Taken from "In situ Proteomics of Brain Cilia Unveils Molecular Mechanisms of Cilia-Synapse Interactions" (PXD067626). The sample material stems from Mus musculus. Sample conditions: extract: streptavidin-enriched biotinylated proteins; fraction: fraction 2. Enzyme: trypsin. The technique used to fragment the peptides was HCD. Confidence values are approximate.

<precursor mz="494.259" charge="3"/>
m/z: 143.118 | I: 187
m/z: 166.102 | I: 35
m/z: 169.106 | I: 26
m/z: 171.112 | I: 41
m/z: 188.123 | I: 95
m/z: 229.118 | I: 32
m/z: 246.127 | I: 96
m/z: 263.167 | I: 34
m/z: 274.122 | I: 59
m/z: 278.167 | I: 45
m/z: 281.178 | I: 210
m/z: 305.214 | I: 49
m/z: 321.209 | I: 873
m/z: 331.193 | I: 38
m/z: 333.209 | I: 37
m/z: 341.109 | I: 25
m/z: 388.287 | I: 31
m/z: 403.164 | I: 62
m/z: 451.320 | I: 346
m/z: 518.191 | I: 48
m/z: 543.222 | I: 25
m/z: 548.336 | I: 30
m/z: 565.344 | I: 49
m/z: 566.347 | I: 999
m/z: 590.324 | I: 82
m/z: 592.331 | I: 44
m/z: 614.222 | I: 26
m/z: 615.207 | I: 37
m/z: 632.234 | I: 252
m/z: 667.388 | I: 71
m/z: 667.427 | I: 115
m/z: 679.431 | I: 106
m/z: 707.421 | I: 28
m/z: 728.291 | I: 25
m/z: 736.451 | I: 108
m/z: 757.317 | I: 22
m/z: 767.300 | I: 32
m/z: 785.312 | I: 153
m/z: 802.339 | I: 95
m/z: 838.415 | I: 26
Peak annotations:
mz,ion
143.118,LG-CO internal
171.112,LG internal
229.118,ID internal
246.127,a2
274.122,b2
305.214,cleaved tag
403.164,b3
451.320,y1
518.191,b4
548.336,y2-H2O
566.347,y2
614.222,b5-H2O
615.207,b5-NH3
632.234,b5
679.431,y3
728.291,b6-NH3
736.451,y4
785.312,b7-NH3
802.339,b7
Peptide call: C[Carbamidomethyl]LEDNLGIDK[TMTpro]
Reliability: high
Other candidates: none
Modifications: carbamidomethylation on C1 and a TMTpro tag on K10
Molecular formula: C56[13C]7H106N14[15N]2O22S
Monoisotopic mass: 1479.7564 Da
Backbone bonds with an ion: 8 of 9
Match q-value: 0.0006
Measured neutral mass: 1479.755 Da
Order not shown by the fragments: C1-L2